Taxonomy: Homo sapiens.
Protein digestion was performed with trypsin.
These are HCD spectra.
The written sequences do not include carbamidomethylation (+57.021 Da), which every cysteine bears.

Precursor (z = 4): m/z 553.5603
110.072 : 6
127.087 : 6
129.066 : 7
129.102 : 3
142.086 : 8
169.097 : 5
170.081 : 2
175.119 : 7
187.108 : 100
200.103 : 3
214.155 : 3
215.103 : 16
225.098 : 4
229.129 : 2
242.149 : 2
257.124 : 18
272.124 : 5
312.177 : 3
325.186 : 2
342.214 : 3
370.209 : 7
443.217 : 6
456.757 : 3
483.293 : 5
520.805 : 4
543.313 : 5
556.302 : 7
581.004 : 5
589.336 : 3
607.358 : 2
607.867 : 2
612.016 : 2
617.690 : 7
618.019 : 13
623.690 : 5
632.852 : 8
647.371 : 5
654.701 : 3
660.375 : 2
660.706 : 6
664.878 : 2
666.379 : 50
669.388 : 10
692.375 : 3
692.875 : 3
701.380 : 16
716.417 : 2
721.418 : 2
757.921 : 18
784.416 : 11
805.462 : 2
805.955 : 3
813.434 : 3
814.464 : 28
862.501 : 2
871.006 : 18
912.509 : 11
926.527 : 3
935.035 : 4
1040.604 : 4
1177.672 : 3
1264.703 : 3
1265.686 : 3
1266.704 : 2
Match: DVGAQILLHSHKKDILMHR (almost certain, 99%)
Modified residues: none
Mass error: +0.7 ppm
Intensity explained: 83%
From protein: Cytosolic non-specific dipeptidase (CNDP2, Q96KP4)
Protein positions: 290-308
Taxon: Homo sapiens
Residues whose order the peaks leave open: D1-V2
Ion assignments:
  110.072 H immonium
  129.066 int GA
  175.119 y1
  187.108 a2
  200.103 int AQ
  214.155 int QI-CO
  215.103 b2
  225.098 int HS
  242.149 int QI
  257.124 int GAQ
  272.124 b3
  312.177 y2
  370.209 int GAQI
  443.217 y3
  456.757 y7++
  520.805 y8++
  543.313 y13+++
  556.302 y4
  581.004 y14+++
  589.336 y9++
  623.690 y15+++
  632.852 y10++
  647.371 y16+++
  666.379 y17+++
  669.388 y5
  692.375 y11-H2O++
  692.875 y11-H2O++ isotope
  701.380 y11++
  757.921 y12++
  784.416 y6
  805.462 y13-H2O++
  805.955 y13-NH3++
  814.464 y13++
  862.501 y14-NH3++
  871.006 y14++
  912.509 y7
  926.527 y15-NH3++
  935.035 y15++
  1040.604 y8
  1177.672 y9
  1264.703 y10